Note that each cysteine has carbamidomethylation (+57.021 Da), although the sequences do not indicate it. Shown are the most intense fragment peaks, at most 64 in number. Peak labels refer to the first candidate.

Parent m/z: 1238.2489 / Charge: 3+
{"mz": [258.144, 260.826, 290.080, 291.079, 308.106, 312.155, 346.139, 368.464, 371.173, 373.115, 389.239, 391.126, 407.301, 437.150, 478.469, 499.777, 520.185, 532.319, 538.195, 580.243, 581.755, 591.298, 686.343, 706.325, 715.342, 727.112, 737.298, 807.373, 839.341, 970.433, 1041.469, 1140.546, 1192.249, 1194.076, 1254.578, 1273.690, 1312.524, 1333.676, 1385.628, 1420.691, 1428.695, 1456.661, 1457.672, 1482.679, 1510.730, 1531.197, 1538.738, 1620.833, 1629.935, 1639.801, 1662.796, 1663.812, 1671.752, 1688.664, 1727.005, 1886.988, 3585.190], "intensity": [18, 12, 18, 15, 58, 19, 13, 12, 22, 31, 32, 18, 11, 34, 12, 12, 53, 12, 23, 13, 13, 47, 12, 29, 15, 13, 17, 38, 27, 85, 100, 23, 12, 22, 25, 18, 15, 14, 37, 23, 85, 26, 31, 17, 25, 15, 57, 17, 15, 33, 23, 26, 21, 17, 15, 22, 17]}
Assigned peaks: 389.239: y3+, 591.298: y5+, 706.325: y6+, 807.373: y7+, 970.433: y8+, 1041.469: y9+, 1140.546: y10+, 1254.578: y11+, 1385.628: y12+, 1456.661: y13+, 1671.752: y16+, 1194.076: y22++, 1428.695: y26++, 1538.738: y28++, 308.106: b2+, 437.150: b3+, 538.195: b4+, 1482.679: b12+, 258.144: y2-H2O+, 520.185: b4-H2O+, 839.341: b7-H2O+, 290.080: internal CE, 371.173: internal PCL, 373.115: internal CET-H2O, 391.126: internal CET, 1457.672: y13+ M+1
Candidate peptides:
- FCETVGYPCLVRPSYVLSGAAMNVAYTDSDLEK (prob. 99%)
Monoisotopic mass: 3711.7259 Da
Error: -0.3 ppm
Matched intensity: 66%
Backbone bonds with an ion: 18 of 32
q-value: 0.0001
Precursor neutral mass: 3711.725 Da
Stretches of unproven order: F1-C2, G6-Y7, P8-V11, P13-L17, S18-A20, S29-D30, L31-K33

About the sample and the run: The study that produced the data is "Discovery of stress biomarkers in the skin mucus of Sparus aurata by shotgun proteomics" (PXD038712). The sample was sourced from Sparus aurata. Sample details: material: skin mucus; treatment: hypoxia. Digestion: trypsin. The instrument was Q Exactive.